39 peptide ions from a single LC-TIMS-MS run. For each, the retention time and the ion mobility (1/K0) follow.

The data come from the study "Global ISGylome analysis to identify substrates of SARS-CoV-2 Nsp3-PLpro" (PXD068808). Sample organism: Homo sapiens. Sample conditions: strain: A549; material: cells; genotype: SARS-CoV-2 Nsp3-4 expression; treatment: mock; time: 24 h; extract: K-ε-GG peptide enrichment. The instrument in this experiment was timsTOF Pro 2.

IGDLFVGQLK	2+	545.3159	39.2	0.832
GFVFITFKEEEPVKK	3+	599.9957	37.4	0.829
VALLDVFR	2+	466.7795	44.4	0.805
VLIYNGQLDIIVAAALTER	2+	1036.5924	55.4	1.168
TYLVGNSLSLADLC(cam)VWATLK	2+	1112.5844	54.5	1.214
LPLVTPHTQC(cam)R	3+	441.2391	26.3	0.767
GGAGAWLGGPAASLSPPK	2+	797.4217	38.5	1.004
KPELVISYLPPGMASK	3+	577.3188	39.4	0.769
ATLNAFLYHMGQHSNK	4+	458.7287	34.2	0.739
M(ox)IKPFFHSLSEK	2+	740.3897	29.6	0.973
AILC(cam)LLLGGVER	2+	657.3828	48.9	0.911
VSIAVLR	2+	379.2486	32.0	0.724
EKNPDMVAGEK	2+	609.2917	17.4	0.837
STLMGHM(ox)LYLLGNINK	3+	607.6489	40.1	0.841
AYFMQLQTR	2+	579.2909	34.8	0.869
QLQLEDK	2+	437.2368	19.3	0.753
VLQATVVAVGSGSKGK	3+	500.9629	26.3	0.800
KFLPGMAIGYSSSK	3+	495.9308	33.6	0.797
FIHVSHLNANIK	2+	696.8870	27.0	0.963
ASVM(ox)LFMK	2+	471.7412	34.3	0.773
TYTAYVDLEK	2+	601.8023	31.8	0.878
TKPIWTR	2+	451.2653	23.8	0.758
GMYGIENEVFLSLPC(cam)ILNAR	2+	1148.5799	55.9	1.197
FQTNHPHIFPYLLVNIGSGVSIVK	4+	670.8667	46.8	0.905
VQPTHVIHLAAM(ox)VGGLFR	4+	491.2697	39.9	0.736
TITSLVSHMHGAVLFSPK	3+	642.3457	38.8	0.882
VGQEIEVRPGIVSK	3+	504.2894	28.2	0.782
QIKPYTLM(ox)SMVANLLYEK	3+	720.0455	49.9	0.859
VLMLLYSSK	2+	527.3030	39.1	0.823
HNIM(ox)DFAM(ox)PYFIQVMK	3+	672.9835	43.6	0.884
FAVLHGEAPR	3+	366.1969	25.7	0.715
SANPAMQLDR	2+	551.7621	25.4	0.814
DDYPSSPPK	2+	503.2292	20.6	0.784
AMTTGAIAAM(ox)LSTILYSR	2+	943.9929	51.3	1.115
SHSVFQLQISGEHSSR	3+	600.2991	29.5	0.852
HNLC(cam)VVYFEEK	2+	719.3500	32.7	0.950
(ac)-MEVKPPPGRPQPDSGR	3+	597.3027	25.2	0.828
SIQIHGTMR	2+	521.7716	21.9	0.818
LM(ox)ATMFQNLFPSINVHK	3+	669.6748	46.4	0.867